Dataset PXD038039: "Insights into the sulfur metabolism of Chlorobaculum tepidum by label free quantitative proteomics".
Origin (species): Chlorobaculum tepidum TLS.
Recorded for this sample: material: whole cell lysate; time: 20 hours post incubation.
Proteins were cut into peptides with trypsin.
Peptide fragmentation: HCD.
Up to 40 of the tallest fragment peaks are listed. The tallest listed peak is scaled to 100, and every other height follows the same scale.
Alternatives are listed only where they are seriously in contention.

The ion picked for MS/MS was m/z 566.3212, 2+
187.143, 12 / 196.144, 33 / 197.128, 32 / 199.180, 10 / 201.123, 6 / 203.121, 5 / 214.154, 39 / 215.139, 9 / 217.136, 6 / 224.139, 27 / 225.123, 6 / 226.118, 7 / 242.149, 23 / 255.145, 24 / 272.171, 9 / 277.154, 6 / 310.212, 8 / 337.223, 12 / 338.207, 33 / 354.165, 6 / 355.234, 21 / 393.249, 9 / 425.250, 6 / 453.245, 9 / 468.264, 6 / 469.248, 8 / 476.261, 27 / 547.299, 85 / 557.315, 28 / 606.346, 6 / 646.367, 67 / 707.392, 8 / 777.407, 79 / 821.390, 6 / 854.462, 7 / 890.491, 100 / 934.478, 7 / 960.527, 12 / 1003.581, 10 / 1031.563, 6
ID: QLLMVAGFPR
Assignment confidence: 0.99
Calculated monoisotopic mass: 1130.6270 Da
Precursor mass error: +0.7 ppm
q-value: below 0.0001
From protein: Aspartate--tRNA(Asp/Asn) ligase (aspS, Q8KCT7)
Protein positions: 215-224
Taxon: Chlorobaculum tepidum
Neutral mass: 1130.628 Da
Order taken from the database: G7-F8, P9-R10
Peaks accounted for: {"a2": 214.154, "b2-H2O": 224.139, "b2-NH3": 225.123, "b2": 242.149, "y2-NH3": 255.145, "y2": 272.171, "b3-H2O": 337.223, "b3-NH3": 338.207, "b3": 355.234, "b4-H2O": 468.264, "b4-NH3": 469.248, "y4": 476.261, "y5": 547.299, "prec-H2O²⁺": 557.315, "y6": 646.367, "y7": 777.407, "y8": 890.491, "y9": 1003.581}